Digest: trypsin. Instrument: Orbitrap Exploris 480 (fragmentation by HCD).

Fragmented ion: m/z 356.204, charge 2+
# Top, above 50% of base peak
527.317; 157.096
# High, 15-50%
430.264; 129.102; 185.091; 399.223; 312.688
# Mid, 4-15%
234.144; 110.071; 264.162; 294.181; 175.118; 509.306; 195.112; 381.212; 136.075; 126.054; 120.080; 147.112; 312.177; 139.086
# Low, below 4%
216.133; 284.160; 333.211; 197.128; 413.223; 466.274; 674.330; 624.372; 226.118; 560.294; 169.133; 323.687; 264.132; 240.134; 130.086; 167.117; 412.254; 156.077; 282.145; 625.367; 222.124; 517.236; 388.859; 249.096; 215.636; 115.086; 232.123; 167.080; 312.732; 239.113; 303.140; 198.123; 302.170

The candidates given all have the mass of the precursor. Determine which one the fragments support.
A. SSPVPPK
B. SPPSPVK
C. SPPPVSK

Pick C, SPPPVSK. Matched b and y fragment ions: 3 for A, 9 for B and 11 for C.

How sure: very strong, 99%
Ion assignments: y1-H2O+ at 129.102 | y1-NH3+ at 130.086 | y1+ at 147.112 | a2+ at 157.096 | b2-H2O+ at 167.080 | internal-PP-CO at 167.117 | internal-PV-CO at 169.133 | b2+ at 185.091 | internal-PP at 195.112 | internal-PV at 197.128 | y4++ at 215.636 | y2-H2O+ at 216.133 | y2+ at 234.144 | b3-H2O+ at 264.132 | y5++ at 264.162 | b3+ at 282.145 | internal-PVS at 284.160 | internal-PPV at 294.181 | y6++ at 312.688 | y3+ at 333.211 | internal-PPVS at 381.212 | y4-H2O+ at 412.254 | y4+ at 430.264 | y5-H2O+ at 509.306 | y5+ at 527.317 | y6+ at 624.372